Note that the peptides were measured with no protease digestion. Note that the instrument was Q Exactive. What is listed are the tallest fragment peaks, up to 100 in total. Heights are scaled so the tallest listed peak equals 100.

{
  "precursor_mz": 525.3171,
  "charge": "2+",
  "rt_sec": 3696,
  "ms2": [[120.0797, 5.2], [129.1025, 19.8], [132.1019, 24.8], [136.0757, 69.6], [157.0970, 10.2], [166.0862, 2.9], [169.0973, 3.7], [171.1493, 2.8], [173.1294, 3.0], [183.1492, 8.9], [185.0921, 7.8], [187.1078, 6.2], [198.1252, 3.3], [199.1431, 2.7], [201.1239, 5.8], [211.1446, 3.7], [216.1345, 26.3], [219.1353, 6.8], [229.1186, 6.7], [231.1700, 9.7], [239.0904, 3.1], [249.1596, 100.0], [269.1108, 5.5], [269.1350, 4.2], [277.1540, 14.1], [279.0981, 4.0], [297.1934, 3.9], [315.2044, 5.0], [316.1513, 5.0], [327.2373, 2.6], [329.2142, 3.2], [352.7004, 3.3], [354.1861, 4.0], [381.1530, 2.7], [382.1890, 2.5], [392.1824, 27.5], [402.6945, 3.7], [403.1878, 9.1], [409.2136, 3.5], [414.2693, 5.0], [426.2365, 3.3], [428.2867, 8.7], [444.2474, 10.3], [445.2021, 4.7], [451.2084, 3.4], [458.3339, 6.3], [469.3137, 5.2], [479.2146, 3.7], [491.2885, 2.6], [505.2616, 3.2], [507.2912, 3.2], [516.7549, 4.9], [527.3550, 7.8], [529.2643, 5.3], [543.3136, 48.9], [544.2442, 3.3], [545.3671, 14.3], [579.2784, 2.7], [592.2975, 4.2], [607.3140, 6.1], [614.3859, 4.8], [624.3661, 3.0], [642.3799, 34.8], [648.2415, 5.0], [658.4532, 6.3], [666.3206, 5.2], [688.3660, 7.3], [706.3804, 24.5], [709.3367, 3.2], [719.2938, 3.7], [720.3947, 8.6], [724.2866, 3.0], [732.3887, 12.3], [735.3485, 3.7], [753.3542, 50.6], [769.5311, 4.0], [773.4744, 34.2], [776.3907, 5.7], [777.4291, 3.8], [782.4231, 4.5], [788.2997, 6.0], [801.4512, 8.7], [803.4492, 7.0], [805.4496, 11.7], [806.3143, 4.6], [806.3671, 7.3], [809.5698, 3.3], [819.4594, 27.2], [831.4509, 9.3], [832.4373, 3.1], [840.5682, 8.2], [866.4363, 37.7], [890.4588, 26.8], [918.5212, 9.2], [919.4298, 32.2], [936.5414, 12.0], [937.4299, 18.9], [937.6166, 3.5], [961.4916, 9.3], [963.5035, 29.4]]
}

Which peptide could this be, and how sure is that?
LYDLSKVVL
Estimated probability: 99%
Runners-up: nothing close

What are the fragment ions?
132.1019 -> y1, 136.0757 -> Y immonium, 231.1700 -> y2, 249.1596 -> a2, 277.1540 -> b2, 297.1934 -> int(SKV-H2O), 315.2044 -> int(SKV), 316.1513 -> int(DLS), 327.2373 -> int(KVV), 392.1824 -> b3, 414.2693 -> int(SKVV), 428.2867 -> int(LSKV), 444.2474 -> int(DLSK), 458.3339 -> y4, 479.2146 -> int(YDLS), 505.2616 -> b4, 527.3550 -> y5-H2O, 545.3671 -> y5, 592.2975 -> b5, 658.4532 -> y6, 720.3947 -> b6, 773.4744 -> y7, 801.4512 -> b7-H2O, 819.4594 -> b7, 918.5212 -> b8, 936.5414 -> y8

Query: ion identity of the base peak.
The signal at m/z 249.1596 corresponds to a2, namely the first 2 residues (LY), charge 1+, minus CO.

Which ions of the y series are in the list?
y1, y2, y4, y5, y6, y7 and y8.

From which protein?
Fermitin family homolog 3 (FERMT3, Q86UX7), residues 161 to 169.